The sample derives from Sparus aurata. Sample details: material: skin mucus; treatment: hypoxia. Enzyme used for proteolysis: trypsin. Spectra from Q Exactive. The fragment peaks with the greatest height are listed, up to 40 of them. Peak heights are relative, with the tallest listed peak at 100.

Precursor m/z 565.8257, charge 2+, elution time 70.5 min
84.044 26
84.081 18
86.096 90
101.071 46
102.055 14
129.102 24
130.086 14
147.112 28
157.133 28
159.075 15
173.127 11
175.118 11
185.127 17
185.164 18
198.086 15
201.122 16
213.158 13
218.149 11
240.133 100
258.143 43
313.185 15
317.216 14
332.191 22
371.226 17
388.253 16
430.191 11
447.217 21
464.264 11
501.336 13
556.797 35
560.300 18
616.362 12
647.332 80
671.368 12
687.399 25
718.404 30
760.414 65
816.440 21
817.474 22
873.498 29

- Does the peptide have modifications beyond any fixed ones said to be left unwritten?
  No, nothing to report.

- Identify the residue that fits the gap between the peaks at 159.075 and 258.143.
  Delta = 99.068; match: valine (V) (residue mass 99.068).

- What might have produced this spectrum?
  GTVLLSIDNAK
Match probability: 0.99

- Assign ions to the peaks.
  {"84.08": "imm. K-17", "86.10": "imm. L/I", "129.10": "y1-18", "130.09": "y1-17", "147.11": "y1", "159.08": "b2", "185.16": "VL-28 internal", "201.12": "y2-17", "213.16": "VL internal", "218.15": "y2", "240.13": "b3-18", "258.14": "b3", "332.19": "y3", "371.23": "b4", "430.19": "y4-17", "447.22": "y4", "560.30": "y5", "647.33": "y6", "760.41": "y7", "873.50": "y8"}
Apparently also in the isolation window: QSVEADIAGLK, charge 2, m/z 565.81; its peaks: y3 317.22, y4 388.25, y5 501.34, y6 616.36, y7 687.40, y8 816.44